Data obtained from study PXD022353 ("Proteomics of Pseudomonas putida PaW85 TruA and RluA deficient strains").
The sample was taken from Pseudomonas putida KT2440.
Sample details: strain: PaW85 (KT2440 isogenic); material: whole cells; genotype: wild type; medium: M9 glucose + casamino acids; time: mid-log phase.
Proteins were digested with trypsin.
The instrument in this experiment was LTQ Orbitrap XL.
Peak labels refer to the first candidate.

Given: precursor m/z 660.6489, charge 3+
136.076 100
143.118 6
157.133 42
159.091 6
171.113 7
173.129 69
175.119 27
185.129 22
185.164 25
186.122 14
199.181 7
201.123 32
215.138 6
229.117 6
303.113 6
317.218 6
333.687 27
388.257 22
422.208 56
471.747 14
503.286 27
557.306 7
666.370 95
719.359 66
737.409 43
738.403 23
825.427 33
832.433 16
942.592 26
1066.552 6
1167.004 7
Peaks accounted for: 136.076 is Y immonium, 303.113 is b3, 317.218 is y3, 388.257 is y4, 503.286 is y5, 719.359 is y7, 832.433 is y8, 1066.552 is y10
Proposed sequence: GMNASPEGVAAYLSEN(+0.98)AGKL
Estimated probability: 0.90
Lower-ranked matches: none found
Explained intensity: 29%
Bonds covered: 7 of 19
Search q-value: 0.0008
Species: Pseudomonas putida
Observed mass: 1978.925 Da